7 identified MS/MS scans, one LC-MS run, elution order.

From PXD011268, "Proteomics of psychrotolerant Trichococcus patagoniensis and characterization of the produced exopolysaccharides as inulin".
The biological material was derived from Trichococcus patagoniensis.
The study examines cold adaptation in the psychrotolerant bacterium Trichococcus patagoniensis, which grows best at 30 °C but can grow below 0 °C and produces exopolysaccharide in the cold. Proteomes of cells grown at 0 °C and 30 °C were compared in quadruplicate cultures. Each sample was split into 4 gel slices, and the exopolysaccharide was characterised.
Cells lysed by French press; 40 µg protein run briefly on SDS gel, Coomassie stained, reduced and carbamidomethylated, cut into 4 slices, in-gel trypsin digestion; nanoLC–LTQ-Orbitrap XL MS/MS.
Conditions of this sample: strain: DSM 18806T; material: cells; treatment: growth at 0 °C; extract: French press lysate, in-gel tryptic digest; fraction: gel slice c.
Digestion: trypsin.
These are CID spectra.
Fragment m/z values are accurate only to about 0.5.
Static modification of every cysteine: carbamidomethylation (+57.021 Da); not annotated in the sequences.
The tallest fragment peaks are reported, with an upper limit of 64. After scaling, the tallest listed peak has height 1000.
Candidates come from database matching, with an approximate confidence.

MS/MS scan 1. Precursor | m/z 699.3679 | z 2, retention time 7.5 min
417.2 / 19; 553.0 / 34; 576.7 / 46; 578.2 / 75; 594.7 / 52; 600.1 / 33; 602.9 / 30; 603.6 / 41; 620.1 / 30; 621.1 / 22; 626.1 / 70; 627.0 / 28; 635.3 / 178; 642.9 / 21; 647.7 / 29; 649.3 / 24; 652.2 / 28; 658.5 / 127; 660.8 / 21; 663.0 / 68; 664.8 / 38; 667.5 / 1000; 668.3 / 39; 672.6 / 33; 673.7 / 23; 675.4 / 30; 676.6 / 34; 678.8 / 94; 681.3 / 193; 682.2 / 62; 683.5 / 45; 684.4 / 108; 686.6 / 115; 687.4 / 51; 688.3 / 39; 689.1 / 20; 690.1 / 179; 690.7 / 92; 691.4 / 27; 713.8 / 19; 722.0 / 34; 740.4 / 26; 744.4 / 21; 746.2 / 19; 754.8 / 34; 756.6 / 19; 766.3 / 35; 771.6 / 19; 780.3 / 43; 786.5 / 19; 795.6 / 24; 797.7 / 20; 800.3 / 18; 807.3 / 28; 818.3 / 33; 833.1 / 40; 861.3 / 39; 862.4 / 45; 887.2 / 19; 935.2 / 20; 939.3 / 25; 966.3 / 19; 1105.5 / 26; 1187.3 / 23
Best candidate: IERNYGKGSVM[+15.9949]K - very likely
Share of listed intensity explained: 8%
Bond coverage: 0 of 11
Observed mass: 1396.721 Da
Matched peaks: 658.5 b5-H2O; 690.1 prec-H2O++

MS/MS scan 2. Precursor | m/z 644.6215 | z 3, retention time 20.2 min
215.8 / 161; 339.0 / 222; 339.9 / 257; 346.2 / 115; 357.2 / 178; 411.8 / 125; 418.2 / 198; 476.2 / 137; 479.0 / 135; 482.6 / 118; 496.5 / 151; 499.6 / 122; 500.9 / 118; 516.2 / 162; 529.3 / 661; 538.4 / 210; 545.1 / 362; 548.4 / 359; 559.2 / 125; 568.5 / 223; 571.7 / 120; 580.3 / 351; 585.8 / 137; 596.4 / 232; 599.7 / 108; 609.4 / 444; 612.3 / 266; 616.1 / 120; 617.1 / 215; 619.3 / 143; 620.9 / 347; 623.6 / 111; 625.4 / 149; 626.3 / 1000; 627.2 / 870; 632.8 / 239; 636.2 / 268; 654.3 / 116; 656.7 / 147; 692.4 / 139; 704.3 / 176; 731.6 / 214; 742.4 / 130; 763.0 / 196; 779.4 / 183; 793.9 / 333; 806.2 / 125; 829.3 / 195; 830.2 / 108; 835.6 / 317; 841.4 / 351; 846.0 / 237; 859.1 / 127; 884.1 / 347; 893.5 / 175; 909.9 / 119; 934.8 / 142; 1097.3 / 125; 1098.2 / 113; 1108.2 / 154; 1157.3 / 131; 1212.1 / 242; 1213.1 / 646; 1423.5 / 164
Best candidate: IDGADGYANGYDVQM[+15.9949]AQK - near certain
Share of listed intensity explained: 26%
Bond coverage: 11 of 17
Observed mass: 1930.843 Da
Matched peaks: 346.2 y3; 835.6 y7; 418.2 y7++; 499.6 y8++; 585.8 y10++; 620.9 y11++; 909.9 y17++; 357.2 b4; 529.3 b6; 692.4 b7; 1097.3 b11; 656.7 b13++; 793.9 b15++; 829.3 b16++; 893.5 b17++; 476.2 y4-NH3; 779.4 y14-H2O++; 339.0 b4-H2O

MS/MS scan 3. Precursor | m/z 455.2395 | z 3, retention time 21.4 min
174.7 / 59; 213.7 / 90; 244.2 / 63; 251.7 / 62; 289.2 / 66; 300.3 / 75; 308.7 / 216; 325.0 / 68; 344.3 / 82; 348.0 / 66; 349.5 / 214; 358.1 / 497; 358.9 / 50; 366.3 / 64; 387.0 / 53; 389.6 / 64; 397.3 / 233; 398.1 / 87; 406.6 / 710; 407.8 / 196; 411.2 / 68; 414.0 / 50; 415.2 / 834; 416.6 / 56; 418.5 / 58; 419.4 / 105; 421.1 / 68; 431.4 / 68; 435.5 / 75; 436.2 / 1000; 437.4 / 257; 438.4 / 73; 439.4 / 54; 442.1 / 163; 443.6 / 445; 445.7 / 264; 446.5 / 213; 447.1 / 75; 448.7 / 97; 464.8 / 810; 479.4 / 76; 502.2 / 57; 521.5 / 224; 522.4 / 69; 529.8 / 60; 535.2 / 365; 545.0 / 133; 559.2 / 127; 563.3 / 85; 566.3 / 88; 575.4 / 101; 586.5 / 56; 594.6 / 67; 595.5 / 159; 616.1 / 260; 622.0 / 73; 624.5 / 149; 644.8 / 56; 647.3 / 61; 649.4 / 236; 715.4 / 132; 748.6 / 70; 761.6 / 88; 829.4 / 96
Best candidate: GGHHLNVNVFNR - near certain
Share of listed intensity explained: 44%
Bond coverage: 7 of 11
Observed mass: 1362.697 Da
Matched peaks: 289.2 y2; 436.2 y3; 535.2 y4; 649.4 y5; 502.2 b5; 251.7 b5++; 308.7 b6++; 715.4 b7; 358.1 b7++; 829.4 b8; 415.2 b8++; 464.8 b9++; 595.5 b11++; 397.3 b11+++

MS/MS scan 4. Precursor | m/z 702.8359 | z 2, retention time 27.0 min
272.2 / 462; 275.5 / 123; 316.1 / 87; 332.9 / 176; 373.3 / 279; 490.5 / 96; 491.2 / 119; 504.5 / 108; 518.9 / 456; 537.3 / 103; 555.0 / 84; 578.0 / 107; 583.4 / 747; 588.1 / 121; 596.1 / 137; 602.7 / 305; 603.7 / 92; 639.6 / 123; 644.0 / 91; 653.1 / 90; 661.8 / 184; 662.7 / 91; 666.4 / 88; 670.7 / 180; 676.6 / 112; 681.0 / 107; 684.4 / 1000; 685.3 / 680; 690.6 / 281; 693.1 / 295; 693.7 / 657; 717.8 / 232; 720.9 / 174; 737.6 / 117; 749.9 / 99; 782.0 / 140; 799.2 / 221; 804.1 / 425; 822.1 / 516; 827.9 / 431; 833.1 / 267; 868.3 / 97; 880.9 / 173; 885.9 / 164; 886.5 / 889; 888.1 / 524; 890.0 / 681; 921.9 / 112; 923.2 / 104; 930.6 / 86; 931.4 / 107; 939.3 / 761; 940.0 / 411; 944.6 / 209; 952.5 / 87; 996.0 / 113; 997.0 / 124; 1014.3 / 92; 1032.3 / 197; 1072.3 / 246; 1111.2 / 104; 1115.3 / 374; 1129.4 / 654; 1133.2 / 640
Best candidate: M[+15.9949]QGWSDTPLTPR - near certain
Share of listed intensity explained: 49%
Bond coverage: 8 of 11
Observed mass: 1403.657 Da
Matched peaks: 272.2 y2; 373.3 y3; 583.4 y5; 684.4 y6; 799.2 y7; 886.5 y8; 1072.3 y9; 1129.4 y10; 332.9 b3; 518.9 b4; 720.9 b6; 822.1 b7; 1032.3 b9; 1133.2 b10; 588.1 b5-H2O; 804.1 b7-H2O; 1014.3 b9-H2O; 1115.3 b10-H2O; 578.0 a5; 693.7 prec-H2O++

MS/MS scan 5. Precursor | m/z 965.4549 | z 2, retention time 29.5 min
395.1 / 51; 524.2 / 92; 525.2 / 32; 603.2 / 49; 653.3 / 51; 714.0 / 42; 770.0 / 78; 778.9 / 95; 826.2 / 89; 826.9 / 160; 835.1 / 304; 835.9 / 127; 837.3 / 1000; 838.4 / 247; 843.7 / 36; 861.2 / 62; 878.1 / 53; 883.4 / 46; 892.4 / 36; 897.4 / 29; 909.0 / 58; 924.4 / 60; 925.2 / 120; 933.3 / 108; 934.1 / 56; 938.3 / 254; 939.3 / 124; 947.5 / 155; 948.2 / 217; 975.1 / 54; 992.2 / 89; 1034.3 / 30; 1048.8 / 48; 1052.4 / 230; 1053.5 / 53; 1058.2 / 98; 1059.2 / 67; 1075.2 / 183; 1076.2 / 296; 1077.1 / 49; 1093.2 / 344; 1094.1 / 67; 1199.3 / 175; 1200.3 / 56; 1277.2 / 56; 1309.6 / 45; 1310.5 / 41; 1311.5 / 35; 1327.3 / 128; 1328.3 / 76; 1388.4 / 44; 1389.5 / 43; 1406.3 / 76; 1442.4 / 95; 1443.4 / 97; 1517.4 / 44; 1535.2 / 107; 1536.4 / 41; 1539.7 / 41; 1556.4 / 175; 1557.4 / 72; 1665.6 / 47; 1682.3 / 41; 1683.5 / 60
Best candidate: IFLNDQM[+15.9949]NTPSEEFTK - near certain
Share of listed intensity explained: 72%
Bond coverage: 11 of 15
Observed mass: 1928.895 Da
Matched peaks: 395.1 y3; 524.2 y4; 653.3 y5; 837.3 y7; 938.3 y8; 1052.4 y9; 1199.3 y10; 1327.3 y11; 1442.4 y12; 1556.4 y13; 778.9 y13++; 835.1 y14++; 603.2 b5; 878.1 b7; 992.2 b8; 1093.2 b9; 1277.2 b11; 1406.3 b12; 1034.3 y9-H2O; 826.2 y14-H2O++; 714.0 b6-NH3; 861.2 b7-NH3; 975.1 b8-NH3; 1075.2 b9-H2O; 1076.2 b9-NH3; 1388.4 b12-H2O; 1517.4 b13-H2O; 1665.6 b14-NH3; 525.2 y4 isotope; 838.4 y7 isotope; 939.3 y8 isotope; 1053.5 y9 isotope; 1077.1 b9-NH3 isotope; 1094.1 b9 isotope; 1200.3 y10 isotope; 1328.3 y11 isotope; 1443.4 y12 isotope; 1557.4 y13 isotope

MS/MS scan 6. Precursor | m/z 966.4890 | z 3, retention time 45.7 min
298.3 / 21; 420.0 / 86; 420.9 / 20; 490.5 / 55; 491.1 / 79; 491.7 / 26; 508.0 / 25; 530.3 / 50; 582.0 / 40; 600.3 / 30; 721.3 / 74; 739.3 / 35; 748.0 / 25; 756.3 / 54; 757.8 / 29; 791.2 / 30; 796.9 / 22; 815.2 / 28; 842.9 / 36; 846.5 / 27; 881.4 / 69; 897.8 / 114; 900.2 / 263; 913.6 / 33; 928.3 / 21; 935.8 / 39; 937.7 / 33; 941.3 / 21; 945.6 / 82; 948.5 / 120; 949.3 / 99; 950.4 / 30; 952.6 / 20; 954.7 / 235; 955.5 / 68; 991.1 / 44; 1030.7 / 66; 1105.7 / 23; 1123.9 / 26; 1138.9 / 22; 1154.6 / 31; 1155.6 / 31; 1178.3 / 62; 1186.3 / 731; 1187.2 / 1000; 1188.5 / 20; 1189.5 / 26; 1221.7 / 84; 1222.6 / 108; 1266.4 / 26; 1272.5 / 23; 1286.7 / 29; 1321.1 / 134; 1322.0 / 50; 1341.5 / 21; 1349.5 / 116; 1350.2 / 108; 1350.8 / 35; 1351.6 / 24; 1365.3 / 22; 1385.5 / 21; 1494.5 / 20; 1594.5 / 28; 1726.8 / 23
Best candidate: QAGPTAPSQGLYLVEVYYDEEKLRNG - very likely
Share of listed intensity explained: 36%
Bond coverage: 8 of 25
Observed mass: 2896.445 Da
Matched peaks: 1286.7 y10; 1726.8 y14; 945.6 y15++; 1030.7 y17++; 1186.3 y20++; 1222.6 y21++; 1321.1 y23++; 1349.5 y24++; 900.2 y24+++; 420.0 b9++; 1154.6 b12-NH3; 748.0 b15-H2O++; 897.8 b24-H2O+++ or b24-NH3+++

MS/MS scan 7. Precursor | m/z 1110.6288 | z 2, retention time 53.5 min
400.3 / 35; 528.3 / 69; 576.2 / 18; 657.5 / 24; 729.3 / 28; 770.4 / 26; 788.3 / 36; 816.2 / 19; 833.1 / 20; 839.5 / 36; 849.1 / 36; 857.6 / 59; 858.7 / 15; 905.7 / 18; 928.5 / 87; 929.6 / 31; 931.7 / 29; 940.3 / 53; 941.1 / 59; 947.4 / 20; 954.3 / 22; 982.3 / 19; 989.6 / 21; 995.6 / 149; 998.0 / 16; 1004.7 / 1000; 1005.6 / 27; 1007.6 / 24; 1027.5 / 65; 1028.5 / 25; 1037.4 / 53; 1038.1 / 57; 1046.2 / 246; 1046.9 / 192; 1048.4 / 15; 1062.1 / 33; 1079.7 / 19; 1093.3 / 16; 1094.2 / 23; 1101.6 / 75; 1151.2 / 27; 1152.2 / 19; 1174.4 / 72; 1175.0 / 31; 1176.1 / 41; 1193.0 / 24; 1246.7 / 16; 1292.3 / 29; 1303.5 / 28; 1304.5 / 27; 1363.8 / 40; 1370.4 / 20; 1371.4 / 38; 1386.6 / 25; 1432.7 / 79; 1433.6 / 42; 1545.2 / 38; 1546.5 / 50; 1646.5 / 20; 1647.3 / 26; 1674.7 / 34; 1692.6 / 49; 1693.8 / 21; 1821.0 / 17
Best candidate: LVPTYTIEEFVASLEKPRK - near certain
Share of listed intensity explained: 58%
Bond coverage: 9 of 18
Observed mass: 2219.243 Da
Matched peaks: 400.3 y3; 528.3 y4; 857.6 y7; 928.5 y8; 1027.5 y9; 1303.5 y11; 1004.7 y17++; 788.3 b7; 1046.2 b9; 1363.8 b12; 1692.6 b15; 1821.0 b16; 839.5 y7-H2O; 995.6 y17-H2O++; 1674.7 b15-H2O; 1101.6 prec-H2O++; 858.7 y7 isotope; 929.6 y8 isotope; 1304.5 y11 isotope; 1693.8 b15 isotope